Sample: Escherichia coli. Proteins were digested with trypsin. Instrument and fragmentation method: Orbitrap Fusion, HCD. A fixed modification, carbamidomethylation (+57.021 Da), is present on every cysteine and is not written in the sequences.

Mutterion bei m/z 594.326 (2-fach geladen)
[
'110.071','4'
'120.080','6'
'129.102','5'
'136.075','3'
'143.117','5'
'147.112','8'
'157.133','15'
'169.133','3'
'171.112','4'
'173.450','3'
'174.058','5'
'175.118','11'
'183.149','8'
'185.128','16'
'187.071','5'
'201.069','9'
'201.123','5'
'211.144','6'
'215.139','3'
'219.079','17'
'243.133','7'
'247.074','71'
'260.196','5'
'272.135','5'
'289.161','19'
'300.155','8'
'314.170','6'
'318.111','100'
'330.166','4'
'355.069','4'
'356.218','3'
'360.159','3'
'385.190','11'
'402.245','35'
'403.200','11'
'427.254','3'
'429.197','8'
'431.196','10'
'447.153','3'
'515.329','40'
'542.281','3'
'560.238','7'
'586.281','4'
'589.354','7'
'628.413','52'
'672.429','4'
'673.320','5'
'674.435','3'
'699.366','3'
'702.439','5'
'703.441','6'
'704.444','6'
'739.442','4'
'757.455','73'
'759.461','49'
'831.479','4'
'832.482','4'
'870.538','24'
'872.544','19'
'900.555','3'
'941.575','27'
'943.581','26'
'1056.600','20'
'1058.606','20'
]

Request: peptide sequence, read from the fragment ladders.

A precursor at m/z 594.326 with charge 2+ means a neutral mass of 1186.637 Da.

From the C-terminus, the y series, with water plus one proton (19.018) as its origin:
y1 175.118: +156.100 = R
y2 289.161: +114.043 = N
y3 402.245: +113.084 = L/I
y4 515.329: +113.084 = L/I
y5 628.413: +113.084 = L/I
y6 757.455: +129.042 = E
y7 870.538: +113.083 = L/I
y8 941.575: +71.037 = A
y9 1056.600: +115.025 = D
Step from the last y ion to MH+: 131.04 = M

b series read N-terminus first; origin at a proton (1.007):
b2 247.074: +246.067 = a gap that could be D + M
b3 318.111: +71.037 = A
b4 431.196: +113.085 = L/I
b5 560.238: +129.042 = E
b6 673.320: +113.082 = L/I

The peptide comes out as MDALELLINR, calculated mass 1186.638 Da. The masses do not tell L from I, so that choice is not read from the ladders.

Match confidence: high
Ions assigned:
y1+	175.118
y2+	289.161
y3+	402.245
y4+	515.329
y5+	628.413
y6+	757.455
y7+	870.538
y8+	941.575
y9+	1056.600
b2+	247.074
b3+	318.111
b4+	431.196
b5+	560.238
b6+	673.320
y2-NH3+	272.135
y6-H2O+	739.442
a2+	219.079
a4+	403.200
AL-CO internal	157.133
AL internal	185.128
DA internal	187.071
LE-CO internal	215.139
LE internal	243.133
DAL internal	300.155
ALE internal	314.170
LEL internal	356.218
ALEL internal	427.254
DALE internal	429.197